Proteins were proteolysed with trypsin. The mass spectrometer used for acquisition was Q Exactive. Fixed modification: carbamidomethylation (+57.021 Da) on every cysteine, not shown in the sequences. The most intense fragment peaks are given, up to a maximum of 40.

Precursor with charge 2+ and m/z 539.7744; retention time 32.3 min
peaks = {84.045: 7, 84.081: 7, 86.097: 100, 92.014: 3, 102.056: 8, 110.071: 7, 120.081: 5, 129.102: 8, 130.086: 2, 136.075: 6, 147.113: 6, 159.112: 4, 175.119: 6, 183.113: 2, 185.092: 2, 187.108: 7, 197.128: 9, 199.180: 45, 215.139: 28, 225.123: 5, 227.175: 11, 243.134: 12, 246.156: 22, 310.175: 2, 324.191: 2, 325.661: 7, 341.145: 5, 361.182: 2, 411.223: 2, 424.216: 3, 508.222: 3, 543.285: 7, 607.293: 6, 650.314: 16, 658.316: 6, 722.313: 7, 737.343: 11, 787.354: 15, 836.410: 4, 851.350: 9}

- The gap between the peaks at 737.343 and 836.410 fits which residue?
  The distance between the peaks is 99.067, which fits the residue mass of valine (V), 99.068.

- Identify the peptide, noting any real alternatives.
  ELVSPENYK (0.99)

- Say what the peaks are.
  84.045 -> immonium E-H2O | 84.081 -> immonium K-NH3 | 86.097 -> immonium L/I | 102.056 -> a1 | 129.102 -> y1-H2O | 130.086 -> y1-NH3 | 136.075 -> immonium Y | 147.113 -> y1 | 159.112 -> VS-CO internal | 185.092 -> SP internal | 187.108 -> VS internal | 215.139 -> a2 | 225.123 -> b2-H2O | 243.134 -> b2 | 310.175 -> y2 | 324.191 -> b3-H2O | 325.661 -> y5(2+) | 341.145 -> PEN internal | 411.223 -> b4-H2O | 424.216 -> y3 | 650.314 -> y5 | 737.343 -> y6 | 836.410 -> y7

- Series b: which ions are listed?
  b2.

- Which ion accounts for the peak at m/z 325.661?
  The peak at m/z 325.661 is assigned to y5(2+), which represents the last 5 residues (PENYK), charge 2+.